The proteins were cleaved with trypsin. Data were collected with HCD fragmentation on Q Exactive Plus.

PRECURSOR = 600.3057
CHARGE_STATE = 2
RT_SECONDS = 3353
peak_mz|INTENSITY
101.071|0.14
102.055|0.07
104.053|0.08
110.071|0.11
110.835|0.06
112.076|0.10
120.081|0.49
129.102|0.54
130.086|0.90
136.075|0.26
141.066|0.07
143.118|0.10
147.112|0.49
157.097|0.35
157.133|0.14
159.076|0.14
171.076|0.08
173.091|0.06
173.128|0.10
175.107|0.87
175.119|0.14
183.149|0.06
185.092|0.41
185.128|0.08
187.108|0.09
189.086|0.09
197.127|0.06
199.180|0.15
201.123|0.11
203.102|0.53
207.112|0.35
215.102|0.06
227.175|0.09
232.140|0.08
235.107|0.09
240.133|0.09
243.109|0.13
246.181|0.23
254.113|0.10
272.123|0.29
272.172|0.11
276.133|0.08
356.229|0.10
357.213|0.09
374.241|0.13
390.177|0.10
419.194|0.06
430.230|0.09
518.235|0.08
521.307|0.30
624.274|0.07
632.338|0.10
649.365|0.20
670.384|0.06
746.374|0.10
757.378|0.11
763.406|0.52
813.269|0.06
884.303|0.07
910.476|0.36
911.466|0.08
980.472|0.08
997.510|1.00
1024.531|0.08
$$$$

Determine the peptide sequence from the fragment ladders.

Precursor m/z = 600.3057, charge = 2+, neutral mass = 1198.597 Da.

We read the y series from the C-terminus, starting from water plus a proton (19.018):
y1 147.112: +128.094 = K
y2 246.181: +99.069 = V
y3 374.241: +128.060 = Q
y4 521.307: +147.066 = F
y5 649.365: +128.058 = Q
y6 763.406: +114.041 = N
y7 910.476: +147.070 = F
y8 997.510: +87.034 = S
Taking the last y ion from MH+ leaves 202.09 = a gap, perhaps A + M, or T + T

That gives {202.09}SFNQFQVK; these steps do not settle the rest.

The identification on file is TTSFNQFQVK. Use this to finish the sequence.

The gap of 202.09 is TT, calculated 202.095.
Total: 1198.598 Da calculated, 1198.597 Da from the precursor.

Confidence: secure
Annotation:
101.07: immonium Q
120.08: immonium F
129.10: y1-H2O
130.09: y1-NH3
147.11: y1
171.08: int. TS-H2O
175.11: a2
185.09: b2-H2O
189.09: int. TS
203.10: b2
207.11: int. SF-CO
235.11: int. SF
243.11: int. NQ
246.18: y2
272.12: b3-H2O
276.13: int. QF
356.23: y3-H2O
357.21: y3-NH3
374.24: y3
390.18: int. FNQ
419.19: b4-H2O
518.24: int. NQFQ
521.31: y4
632.34: y5-NH3
649.37: y5
746.37: y6-NH3
763.41: y6
910.48: y7
980.47: y8-NH3
997.51: y8